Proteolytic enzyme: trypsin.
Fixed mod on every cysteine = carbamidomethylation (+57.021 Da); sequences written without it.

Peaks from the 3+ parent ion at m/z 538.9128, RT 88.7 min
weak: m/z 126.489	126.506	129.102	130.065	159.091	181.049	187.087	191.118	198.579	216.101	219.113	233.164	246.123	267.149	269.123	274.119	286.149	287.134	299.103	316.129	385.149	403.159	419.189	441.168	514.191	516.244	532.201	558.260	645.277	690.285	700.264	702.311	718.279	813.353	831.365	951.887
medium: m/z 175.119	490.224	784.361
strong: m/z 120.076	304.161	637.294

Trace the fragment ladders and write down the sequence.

Charge 3+ and m/z 538.9128 put the neutral mass of the precursor at 1613.717 Da.

y ladder (C-terminus first), start = water + proton (19.018):
y1 175.119: +156.101 = R
y2 304.161: +129.042 = E
y3 419.189: +115.028 = D
y4 490.224: +71.035 = A
y5 637.294: +147.070 = F
y6 784.361: +147.067 = F
Delta mass, final y ion to intact peptide (MH+): 830.36 = residues not identified by this step

b series, N-terminal residue first, counted from a proton (1.007):
b2 316.129: +315.122 = a gap consistent with E + W
b3 403.159: +87.030 = S
b5 718.279: +315.120 = a gap consistent with E + W
b6 831.365: +113.086 = L/I

Combined: [315.122 Da]S[315.120 Da]LFFADER. These steps give only the mass of each gap. Read L as L or I.

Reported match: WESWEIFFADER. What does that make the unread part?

The gap of 315.122 is WE, calculated 315.122.
The gap of 315.120 is WE, calculated 315.122.
Total: 1613.715 Da calculated, 1613.717 Da from the precursor.

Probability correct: 0.95
Explained peaks: y2 = 304.161 | y5 = 637.294 | y6 = 784.361 | y4 = 490.224 | y1 = 175.119 | b3 = 403.159 | y3 = 419.189 | b2 = 316.129 | imm W = 159.091 | b3-H2O = 385.149 | internal SW = 274.119 | b5 = 718.279 | internal ESWE = 532.201 | b6-H2O = 813.353 | y2-NH3 = 287.134 | a5 = 690.285 | internal FA-CO = 191.118 | internal SWEI = 516.244 | internal SW-CO = 246.123 | b6 = 831.365 | internal FA = 219.113 | y2-H2O = 286.149